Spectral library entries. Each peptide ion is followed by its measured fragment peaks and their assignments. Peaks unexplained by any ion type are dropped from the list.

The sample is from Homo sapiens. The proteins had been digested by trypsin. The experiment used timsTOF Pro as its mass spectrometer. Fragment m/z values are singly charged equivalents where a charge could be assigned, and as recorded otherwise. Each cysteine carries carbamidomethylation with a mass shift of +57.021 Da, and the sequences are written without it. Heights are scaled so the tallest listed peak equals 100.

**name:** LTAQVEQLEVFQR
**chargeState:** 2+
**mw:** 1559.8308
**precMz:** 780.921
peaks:
m/z 303.176 intensidad 12 = y2+; m/z 414.233 intensidad 16 = b4+; m/z 513.304 intensidad 23 = b5+; m/z 549.311 intensidad 26 = y4+; m/z 678.358 intensidad 100 = y5+
m/z 771.919 intensidad 12 = parent-H2O++; m/z 791.438 intensidad 38 = y6+; m/z 919.502 intensidad 87 = y7+; m/z 1048.545 intensidad 93 = y8+; m/z 1147.616 intensidad 64 = y9+
m/z 1257.672 intensidad 22 = y10-H2O+
Confidence in the match: very strong, 99%

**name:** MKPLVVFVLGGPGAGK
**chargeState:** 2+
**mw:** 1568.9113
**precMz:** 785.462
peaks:
m/z 486.265 intensidad 27 = y6+; m/z 543.289 intensidad 72 = y7+; m/z 655.422 intensidad 17 = internal PLVVFV; m/z 655.897 intensidad 64 = y14++; m/z 668.416 intensidad 26 = b6+
m/z 719.944 intensidad 30 = y15++; m/z 902.513 intensidad 63 = y10+; m/z 1001.581 intensidad 100 = y11+; m/z 1100.647 intensidad 35 = y12+
Confidence in the match: very strong, 99%

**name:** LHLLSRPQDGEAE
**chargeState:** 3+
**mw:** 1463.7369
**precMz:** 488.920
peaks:
m/z 251.150 intensidad 12 = b2+; m/z 477.318 intensidad 8 = b4+; m/z 650.346 intensidad 6 = b12-H2O++; m/z 1060.579 intensidad 7 = b9+; m/z 1117.610 intensidad 51 = b10+
m/z 1218.651 intensidad 15 = a11+; m/z 1228.642 intensidad 7 = b11-H2O+; m/z 1246.651 intensidad 100 = b11+; m/z 1317.696 intensidad 19 = b12+
Confidence in the match: very strong, 98%